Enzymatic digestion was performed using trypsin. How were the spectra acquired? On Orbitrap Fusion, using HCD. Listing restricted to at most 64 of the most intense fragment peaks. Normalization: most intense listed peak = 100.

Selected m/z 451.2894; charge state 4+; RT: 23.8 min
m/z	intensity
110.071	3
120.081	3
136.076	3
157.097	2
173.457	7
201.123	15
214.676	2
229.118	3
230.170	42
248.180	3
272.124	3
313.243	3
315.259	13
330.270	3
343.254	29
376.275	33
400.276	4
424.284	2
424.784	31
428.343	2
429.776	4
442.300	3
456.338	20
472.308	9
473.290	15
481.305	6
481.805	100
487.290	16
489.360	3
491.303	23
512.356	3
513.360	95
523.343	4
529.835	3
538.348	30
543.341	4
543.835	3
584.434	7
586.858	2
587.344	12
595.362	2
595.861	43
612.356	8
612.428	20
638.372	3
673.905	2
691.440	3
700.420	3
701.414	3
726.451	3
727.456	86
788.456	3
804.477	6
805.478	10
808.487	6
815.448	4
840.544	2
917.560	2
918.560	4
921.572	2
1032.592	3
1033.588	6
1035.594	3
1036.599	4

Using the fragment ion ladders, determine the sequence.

The neutral mass is 1801.128 Da for the 4+ precursor at m/z 451.2894.

Starting from a proton (1.007), the b series reads from the N-terminus:
b1 343.254: +342.247 = L/I with the terminal +229.16
b2 456.338: +113.084 = L/I
b3 513.360: +57.022 = G
b4 612.428: +99.068 = V
b5 727.456: +115.028 = D
b6 840.544: +113.088 = L/I
Remaining mass between the last b ion and MH+ - H2O: 943.58 = an unassigned stretch

Together the steps give (+229.16)-LLGVDL<943.58>, with each open stretch written as its mass. Mass does not tell L from I, so L stands for either.

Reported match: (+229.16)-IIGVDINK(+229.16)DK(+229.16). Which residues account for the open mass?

- NK(+229.16)DK(+229.16): calculated 943.586, observed 943.58
Whole peptide: calculated 1801.128 Da, measured 1801.128.

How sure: almost certain, 99%
Marked peaks: y1 (376.275) | y2 (491.303) | y3^2 (424.784) | y4^2 (481.805) | y5^2 (538.348) | y6^2 (595.861) | y8^2 (673.905) | b1 (343.254) | b2 (456.338) | b3 (513.360) | b4 (612.428) | b5 (727.456) | b6 (840.544) | y2-H2O (473.290) | y5-NH3^2 (529.835) | y6-H2O^2 (586.858) | y6-NH3^2 (587.344) | a1 (315.259) | a2 (428.343) | a4 (584.434) | int GV (157.097) | int DI-CO (201.123) | int DI (229.118) | int GVD (272.124) | int NK(+229.16) (472.308) | int DINK(+229.16) (700.420) | cleaved tag (230.170)